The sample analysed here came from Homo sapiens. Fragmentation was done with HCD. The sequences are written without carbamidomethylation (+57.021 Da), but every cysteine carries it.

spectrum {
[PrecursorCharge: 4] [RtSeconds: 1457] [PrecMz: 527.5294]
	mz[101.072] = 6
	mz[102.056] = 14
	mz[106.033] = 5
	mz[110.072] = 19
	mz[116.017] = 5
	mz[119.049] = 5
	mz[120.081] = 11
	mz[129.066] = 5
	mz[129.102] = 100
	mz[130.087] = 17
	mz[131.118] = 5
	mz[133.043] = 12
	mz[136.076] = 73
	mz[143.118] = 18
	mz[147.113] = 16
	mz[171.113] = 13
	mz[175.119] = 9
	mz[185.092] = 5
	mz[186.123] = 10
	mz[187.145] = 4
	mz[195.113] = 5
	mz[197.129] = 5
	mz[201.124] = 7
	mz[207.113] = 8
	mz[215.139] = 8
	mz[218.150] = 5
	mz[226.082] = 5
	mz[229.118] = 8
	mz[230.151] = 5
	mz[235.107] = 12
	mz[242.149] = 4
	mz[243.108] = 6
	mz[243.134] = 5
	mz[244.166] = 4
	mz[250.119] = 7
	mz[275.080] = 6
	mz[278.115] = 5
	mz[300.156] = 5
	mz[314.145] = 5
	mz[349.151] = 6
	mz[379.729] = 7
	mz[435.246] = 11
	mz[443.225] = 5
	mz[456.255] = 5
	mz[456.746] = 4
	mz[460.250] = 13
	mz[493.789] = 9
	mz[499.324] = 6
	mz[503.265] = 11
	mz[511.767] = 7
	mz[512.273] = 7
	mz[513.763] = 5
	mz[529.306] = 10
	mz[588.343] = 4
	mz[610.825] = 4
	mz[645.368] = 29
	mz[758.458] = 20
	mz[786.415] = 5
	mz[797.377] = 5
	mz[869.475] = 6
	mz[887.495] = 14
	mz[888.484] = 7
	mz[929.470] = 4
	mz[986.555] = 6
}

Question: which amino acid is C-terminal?
Lysine, K.

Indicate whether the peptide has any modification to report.
Negative.

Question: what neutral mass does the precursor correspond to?
Take the m/z, subtract 1.00728, multiply what remains by 4, and you get 2106.088 Da.

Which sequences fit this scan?
KKLENCNYAVELGKNQAK [very strong, 99%]

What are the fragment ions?
m/z 101.072: Q immonium
m/z 102.056: E immonium
m/z 129.102: b2^2
m/z 130.087: y1-NH3
m/z 133.043: C(cam) immonium
m/z 136.076: Y immonium
m/z 143.118: int(AV-CO)
m/z 147.113: y1
m/z 171.113: int(AV)
m/z 186.123: int(GK)
m/z 201.124: y2-NH3
m/z 207.113: int(YA-CO)
m/z 215.139: int(LE-CO)
m/z 218.150: y2
m/z 229.118: int(VE)
m/z 235.107: int(YA)
m/z 243.108: int(NQ)
m/z 243.134: int(LE)
m/z 250.119: int(NY-CO)
m/z 275.080: int(NC)
m/z 278.115: int(NY)
m/z 300.156: int(AVE)
m/z 314.145: int(NQA)
m/z 349.151: int(NYA)
m/z 379.729: y7^2
m/z 435.246: y8-H2O^2
m/z 443.225: y4-NH3
m/z 460.250: y4
m/z 493.789: y9^2
m/z 499.324: b4
m/z 529.306: y10^2
m/z 588.343: y5
m/z 645.368: y6
m/z 758.458: y7
m/z 869.475: y8-H2O
m/z 887.495: y8
m/z 986.555: y9

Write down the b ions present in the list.
b2 and b4.